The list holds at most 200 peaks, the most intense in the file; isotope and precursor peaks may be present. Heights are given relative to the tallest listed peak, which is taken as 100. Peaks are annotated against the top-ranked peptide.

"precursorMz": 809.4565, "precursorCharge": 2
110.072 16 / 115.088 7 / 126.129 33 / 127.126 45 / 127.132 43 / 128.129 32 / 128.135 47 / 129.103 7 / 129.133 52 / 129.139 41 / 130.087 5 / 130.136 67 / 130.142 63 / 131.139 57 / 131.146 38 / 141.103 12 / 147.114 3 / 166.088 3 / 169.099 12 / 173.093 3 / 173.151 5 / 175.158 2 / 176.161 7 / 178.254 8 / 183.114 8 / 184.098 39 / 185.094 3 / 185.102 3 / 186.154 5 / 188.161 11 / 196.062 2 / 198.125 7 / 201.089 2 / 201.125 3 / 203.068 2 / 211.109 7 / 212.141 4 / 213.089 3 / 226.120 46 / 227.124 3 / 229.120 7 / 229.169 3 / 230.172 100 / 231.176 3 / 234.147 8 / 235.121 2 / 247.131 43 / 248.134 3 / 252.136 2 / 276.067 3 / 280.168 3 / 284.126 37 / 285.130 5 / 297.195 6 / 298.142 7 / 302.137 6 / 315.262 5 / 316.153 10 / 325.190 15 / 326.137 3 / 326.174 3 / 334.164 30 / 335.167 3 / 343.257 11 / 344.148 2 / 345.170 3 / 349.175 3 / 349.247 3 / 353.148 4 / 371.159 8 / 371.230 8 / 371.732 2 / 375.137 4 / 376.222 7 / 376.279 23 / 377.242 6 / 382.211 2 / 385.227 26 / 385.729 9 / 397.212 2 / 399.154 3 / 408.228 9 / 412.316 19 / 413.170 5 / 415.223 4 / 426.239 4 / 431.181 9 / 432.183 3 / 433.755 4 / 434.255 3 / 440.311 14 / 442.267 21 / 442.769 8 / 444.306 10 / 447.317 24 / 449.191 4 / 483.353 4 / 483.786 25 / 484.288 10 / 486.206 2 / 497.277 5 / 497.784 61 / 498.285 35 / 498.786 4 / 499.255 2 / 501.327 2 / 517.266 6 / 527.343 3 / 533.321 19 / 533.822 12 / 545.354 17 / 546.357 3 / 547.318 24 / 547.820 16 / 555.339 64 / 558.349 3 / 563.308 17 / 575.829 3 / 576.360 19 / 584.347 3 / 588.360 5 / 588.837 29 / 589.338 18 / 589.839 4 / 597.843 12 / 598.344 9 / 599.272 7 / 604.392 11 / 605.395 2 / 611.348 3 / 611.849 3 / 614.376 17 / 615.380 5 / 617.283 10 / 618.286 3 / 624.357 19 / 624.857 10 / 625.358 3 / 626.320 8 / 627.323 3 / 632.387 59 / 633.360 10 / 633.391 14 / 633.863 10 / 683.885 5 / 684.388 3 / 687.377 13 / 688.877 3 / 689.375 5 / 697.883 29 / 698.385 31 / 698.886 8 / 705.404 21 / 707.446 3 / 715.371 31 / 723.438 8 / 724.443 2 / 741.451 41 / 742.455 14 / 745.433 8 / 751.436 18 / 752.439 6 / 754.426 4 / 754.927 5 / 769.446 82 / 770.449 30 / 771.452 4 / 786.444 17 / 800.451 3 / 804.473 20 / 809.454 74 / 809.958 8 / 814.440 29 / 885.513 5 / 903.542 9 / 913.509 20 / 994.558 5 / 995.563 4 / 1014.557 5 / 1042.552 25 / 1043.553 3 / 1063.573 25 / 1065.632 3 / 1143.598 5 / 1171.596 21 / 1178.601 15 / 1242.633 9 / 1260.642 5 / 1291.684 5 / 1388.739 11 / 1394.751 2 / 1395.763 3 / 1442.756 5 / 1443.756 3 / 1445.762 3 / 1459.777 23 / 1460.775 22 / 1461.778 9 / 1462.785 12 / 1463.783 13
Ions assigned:
376.28  y1
447.32  y2
576.36  y3
705.40  y4
804.47  y5
903.54  y6
1063.57  y7
1178.60  y8
1291.68  y9
440.31  b2
555.34  b3
715.37  b4
814.44  b5
913.51  b6
1042.55  b7
1171.60  b8
1242.63  b9
558.35  y3-H2O
412.32  a2
527.34  a3
687.38  a4
786.44  a5
885.51  a6
1014.56  a7
1143.60  a8
800.45  precursor-H2O++
809.45  precursor++
375.14  int. DC[+57.0215]V
230.17  tag ion
126.13  tag reporter
127.13  tag reporter
127.13  tag reporter
128.13  tag reporter
128.14  tag reporter
129.13  tag reporter
129.14  tag reporter
130.14  tag reporter
130.14  tag reporter
131.14  tag reporter
131.15  tag reporter
231.18  tag ion M+1
809.96  precursor++ M+1
1043.55  b7 M+1
Candidate peptides:
1) [+229.1629]-PIDC[+57.0215]VVEEAK[+229.1629] 0.99
Modified residues: a TMT 6/10/11-plex tag on the N-terminus, carbamidomethylation on C4 and a TMT 6/10/11-plex tag on K10; Molecular formula: C65[13C]8H122N14[15N]2O22S; Calculated mass: 1616.8849 Da; Backbone bonds with an ion: 9 of 9; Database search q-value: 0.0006; Protein match: Tryptophanase (tnaA, Q24Q61); Residues: 144-153; Precursor neutral mass: 1616.898 Da

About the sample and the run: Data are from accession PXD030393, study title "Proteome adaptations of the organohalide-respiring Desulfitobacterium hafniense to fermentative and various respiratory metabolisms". Biological source: Desulfitobacterium hafniense DCB-2. The sample: strain: DCB-2; material: cells; extract: OFF-Gel peptide fraction; fraction: 01. Cleavage enzyme: trypsin. Instrument and fragmentation method: Orbitrap Fusion Lumos, HCD.